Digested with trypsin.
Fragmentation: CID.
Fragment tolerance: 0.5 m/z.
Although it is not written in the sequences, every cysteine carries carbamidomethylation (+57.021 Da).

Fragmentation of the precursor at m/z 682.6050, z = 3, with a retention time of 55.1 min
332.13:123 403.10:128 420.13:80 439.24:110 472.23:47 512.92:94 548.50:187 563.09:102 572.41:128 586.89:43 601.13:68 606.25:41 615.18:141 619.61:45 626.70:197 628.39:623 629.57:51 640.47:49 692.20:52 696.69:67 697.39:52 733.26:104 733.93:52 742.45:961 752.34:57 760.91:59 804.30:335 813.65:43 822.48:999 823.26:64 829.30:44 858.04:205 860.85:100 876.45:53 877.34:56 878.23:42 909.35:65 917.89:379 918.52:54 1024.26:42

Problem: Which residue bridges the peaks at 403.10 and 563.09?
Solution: A difference of 159.99 is observed; it matches cysteine (C) with carbamidomethylation, residue mass 160.03.

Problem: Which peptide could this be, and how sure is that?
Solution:
1. (-17.03)-QGYACEVCAFSCHVSCK (confidence 99%)

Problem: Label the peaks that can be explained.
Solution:
m/z 332.13: b3
m/z 403.10: b4
m/z 439.24: y7 2+
m/z 512.92: y8 2+
m/z 548.50: y9 2+
m/z 563.09: b5
m/z 572.41: y14 3+
m/z 626.70: y15 3+
m/z 628.39: y10 2+
m/z 692.20: b6
m/z 733.26: y12-H2O 2+
m/z 742.45: y12 2+
m/z 822.48: y13 2+
m/z 858.04: y14 2+
m/z 877.34: y7
m/z 1024.26: y8

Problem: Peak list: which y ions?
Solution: y7, y8, y9, y10, y12, y13, y14 and y15.

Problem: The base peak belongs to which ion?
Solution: m/z 822.48 represents y13 2+, namely the last 13 residues (CEVCAFSCHVSCK), charge 2+.